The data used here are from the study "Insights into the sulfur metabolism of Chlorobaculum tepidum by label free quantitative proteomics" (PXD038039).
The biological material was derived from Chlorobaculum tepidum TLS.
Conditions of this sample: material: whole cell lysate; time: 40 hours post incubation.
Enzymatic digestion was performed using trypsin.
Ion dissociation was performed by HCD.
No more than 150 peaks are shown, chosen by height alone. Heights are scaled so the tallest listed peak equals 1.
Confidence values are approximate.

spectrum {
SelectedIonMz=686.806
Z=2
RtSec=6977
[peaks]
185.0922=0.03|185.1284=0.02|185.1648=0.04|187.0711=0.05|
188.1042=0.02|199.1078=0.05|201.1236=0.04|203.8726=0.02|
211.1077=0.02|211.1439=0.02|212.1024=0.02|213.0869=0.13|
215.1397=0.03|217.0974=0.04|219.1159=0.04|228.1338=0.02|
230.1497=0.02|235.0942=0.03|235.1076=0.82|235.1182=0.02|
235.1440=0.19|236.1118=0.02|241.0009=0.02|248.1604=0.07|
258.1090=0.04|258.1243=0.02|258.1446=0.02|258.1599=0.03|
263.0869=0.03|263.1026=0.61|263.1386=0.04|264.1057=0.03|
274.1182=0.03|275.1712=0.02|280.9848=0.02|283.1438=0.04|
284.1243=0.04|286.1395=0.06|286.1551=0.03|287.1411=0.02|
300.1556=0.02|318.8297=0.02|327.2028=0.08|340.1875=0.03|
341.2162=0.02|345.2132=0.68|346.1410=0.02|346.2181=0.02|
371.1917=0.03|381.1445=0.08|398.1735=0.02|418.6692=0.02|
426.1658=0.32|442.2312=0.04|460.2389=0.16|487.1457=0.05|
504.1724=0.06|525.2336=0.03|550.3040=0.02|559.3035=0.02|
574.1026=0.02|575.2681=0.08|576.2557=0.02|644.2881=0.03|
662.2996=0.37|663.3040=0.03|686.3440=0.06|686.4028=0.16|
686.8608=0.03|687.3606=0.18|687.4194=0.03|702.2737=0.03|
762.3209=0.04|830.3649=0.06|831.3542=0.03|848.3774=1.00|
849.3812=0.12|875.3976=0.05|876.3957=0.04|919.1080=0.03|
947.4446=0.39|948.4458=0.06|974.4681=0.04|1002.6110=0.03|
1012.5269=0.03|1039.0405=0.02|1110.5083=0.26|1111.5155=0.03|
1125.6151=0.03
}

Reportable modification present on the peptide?
No reportable modification.

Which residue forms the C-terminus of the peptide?
The residue is lysine (K).

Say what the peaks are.
248.1604 y2 +TK; 345.2132 y3 +P; 460.2389 y4 +D; 575.2681 y5 +D; 662.2996 y6 +S; 848.3774 y7 +W; 947.4446 y8 +V; 1110.5083 y9 +Y; 263.1026 b2 +DF; 426.1658 b3 +Y; 525.2336 b4 +V; 230.1497 y2-18; 327.2028 y3-18; 442.2312 y4-18; 644.2881 y6-18; 830.3649 y7-18; 831.3542 y7-17; 235.1076 a2; 398.1735 a3; 185.0922 int. DP-28; 199.1078 int. PT; 213.0869 int. DP; 235.1440 int. YV-28; 258.1599 int. VW-28; 263.1386 int. YV; 274.1182 int. WS; 286.1551 int. VW; 504.1724 int. WSDD; 236.1118 a2+i; 264.1057 b2+i; 346.2181 y3+i; 663.3040 y6+i; 849.3812 y7+i; 948.4458 y8+i; 1111.5155 y9+i

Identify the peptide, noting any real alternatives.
{"DFYVWSDDPTK": "99%"}

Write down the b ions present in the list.
b2, b3 and b4.

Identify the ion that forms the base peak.
mz=848.3774; ion=y7; description=the last 7 residues (WSDDPTK), charge 1+